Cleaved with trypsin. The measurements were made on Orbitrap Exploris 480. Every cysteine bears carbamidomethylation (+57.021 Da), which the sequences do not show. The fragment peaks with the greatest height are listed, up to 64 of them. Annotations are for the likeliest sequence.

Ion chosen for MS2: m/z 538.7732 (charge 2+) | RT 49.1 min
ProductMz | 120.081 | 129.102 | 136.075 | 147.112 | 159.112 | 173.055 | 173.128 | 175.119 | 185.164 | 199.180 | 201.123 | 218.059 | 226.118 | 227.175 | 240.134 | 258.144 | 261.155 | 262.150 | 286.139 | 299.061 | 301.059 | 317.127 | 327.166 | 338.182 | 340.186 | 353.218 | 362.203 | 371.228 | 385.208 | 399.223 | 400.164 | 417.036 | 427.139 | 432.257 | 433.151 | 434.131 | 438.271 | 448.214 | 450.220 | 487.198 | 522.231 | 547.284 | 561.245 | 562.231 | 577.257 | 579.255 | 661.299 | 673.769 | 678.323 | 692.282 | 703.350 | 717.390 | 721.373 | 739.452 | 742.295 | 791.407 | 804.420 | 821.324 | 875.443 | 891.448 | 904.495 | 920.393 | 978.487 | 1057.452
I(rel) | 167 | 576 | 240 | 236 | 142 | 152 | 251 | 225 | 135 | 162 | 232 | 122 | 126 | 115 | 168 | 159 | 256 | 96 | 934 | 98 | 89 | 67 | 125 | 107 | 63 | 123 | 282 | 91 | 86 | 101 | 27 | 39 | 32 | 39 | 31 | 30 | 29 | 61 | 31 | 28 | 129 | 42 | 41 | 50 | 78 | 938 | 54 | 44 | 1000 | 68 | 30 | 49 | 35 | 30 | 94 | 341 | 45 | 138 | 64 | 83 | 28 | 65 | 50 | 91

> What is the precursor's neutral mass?
In daltons, 1075.532, from (m/z − 1.00728) × 2.

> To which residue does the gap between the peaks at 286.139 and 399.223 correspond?
That is a gap of 113.084, so it matches leucine or isoleucine (L/I) (residue mass 113.084).

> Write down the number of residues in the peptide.
Peptide length = 10 residues.

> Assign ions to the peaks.
129.102 y1-18, 147.112 y1, 173.055 b2, 199.180 internal LL-28, 218.059 internal GC, 227.175 internal LL, 258.144 a3, 261.155 y2, 286.139 b3, 317.127 internal VGC, 362.203 y3, 371.228 a4, 399.223 b4, 433.151 internal GCTN, 522.231 y4, 561.245 y5-18, 562.231 y5-17, 579.255 y5, 661.299 y6-17, 678.323 y6, 791.407 y7, 904.495 y8

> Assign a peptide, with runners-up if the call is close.
GDLLVGCTNK - 99%

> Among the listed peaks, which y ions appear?
y1, y2, y3, y4, y5, y6, y7 and y8.

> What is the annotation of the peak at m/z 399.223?
Peak m/z 399.223 -> b4: the first 4 residues (GDLL), charge 1+.